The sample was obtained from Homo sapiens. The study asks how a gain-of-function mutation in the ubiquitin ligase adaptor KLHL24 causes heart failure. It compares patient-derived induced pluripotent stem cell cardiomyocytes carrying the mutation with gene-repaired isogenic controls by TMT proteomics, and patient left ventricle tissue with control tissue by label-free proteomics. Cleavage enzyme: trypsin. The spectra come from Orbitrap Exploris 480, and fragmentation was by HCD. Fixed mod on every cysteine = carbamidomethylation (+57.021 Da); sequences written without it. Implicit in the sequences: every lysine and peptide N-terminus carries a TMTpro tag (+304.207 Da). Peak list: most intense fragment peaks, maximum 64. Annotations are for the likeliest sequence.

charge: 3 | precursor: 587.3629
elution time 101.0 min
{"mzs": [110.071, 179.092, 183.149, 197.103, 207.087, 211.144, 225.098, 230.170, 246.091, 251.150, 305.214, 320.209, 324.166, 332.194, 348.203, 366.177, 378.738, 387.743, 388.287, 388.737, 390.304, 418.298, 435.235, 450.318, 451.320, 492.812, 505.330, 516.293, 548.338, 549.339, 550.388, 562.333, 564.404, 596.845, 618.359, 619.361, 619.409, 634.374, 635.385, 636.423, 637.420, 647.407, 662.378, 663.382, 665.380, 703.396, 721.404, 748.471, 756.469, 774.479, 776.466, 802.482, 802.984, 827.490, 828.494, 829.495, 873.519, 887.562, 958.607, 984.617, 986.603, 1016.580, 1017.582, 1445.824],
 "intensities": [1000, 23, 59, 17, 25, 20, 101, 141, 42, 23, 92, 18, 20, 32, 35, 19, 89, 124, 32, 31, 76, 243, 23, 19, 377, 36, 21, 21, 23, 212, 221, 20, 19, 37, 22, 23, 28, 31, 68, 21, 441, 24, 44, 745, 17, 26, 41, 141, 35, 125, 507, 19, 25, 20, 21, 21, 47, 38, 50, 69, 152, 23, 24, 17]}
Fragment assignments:
ion	m/z
y1+	451.320
y2+	550.388
y3+	637.420
y4+	774.479
y4++	387.743
y5+	887.562
y6+	984.617
y6++	492.812
b1+	418.298
b2+	549.339
b3+	663.382
b4+	776.466
b5+	873.519
b6+	986.603
b7++	562.333
y3-H2O+	619.409
y4-H2O+	756.469
y4-H2O++	378.738
b8-H2O++	596.845
a1+	390.304
a3+	635.385
a4+	748.471
a6+	958.607
int. LP-CO	183.149
int. HS-CO	197.103
int. HS-H2O	207.087
int. LP	211.144
int. HS	225.098
int. MN	246.091
int. LH	251.150
int. HSV	324.166
int. PLH	348.203
int. PLHS	435.235
immonium H	110.071
whole tag	305.214
Likeliest peptide: LMNLPLHSVK
Chance of being right: 99%
Alternative assignments: none
Chemical formula: C68[13C]14H140N16[15N]4O19S; Mass error: -0.4 ppm; Share of listed intensity explained: 87%; Bond coverage: 9 of 9; Protein: Protein Niban 1 (NIBAN1, Q9BZQ8); Residues: 396-405; Protein's organism: Homo sapiens; Precursor neutral mass: 1759.067 Da; Order not fixed by the main ion series: none